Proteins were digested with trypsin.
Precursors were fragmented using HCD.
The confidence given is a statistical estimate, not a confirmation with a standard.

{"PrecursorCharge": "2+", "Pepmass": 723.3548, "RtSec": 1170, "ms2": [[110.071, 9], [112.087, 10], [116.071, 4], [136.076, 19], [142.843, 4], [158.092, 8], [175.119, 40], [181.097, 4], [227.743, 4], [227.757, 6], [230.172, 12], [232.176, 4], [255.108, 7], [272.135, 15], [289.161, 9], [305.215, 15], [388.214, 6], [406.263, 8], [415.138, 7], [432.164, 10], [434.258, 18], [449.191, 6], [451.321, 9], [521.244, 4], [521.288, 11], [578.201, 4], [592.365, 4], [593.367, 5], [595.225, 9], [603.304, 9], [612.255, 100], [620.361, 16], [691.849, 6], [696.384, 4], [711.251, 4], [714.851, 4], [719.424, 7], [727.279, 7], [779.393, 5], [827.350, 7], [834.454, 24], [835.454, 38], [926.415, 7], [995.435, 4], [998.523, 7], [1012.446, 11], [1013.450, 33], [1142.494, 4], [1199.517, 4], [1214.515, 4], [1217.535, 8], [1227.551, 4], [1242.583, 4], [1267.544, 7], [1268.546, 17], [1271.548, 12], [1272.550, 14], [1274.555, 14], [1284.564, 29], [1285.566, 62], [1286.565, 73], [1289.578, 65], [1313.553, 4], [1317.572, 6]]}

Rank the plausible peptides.
(tmtpro)-ESVVDYC(cam)NR - 99%

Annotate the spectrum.
imm R-NH3: 112.087
imm Y: 136.076
y1-NH3: 158.092
y1: 175.119
y2-NH3: 272.135
y2: 289.161
intact tag: 305.215
a1: 406.263
y3-NH3: 432.164
b1: 434.258
y3: 449.191
b2: 521.288
a3: 592.365
y4-NH3: 595.225
y4: 612.255
b3: 620.361
b4: 719.424
y5: 727.279
b5: 834.454
y8: 1012.446

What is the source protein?
Translocation protein SEC62 (SEC62, Q99442), residues 76 to 84.

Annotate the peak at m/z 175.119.
The ion y1 gives the peak at m/z 175.119; it corresponds to the last residue (R), charge 1+.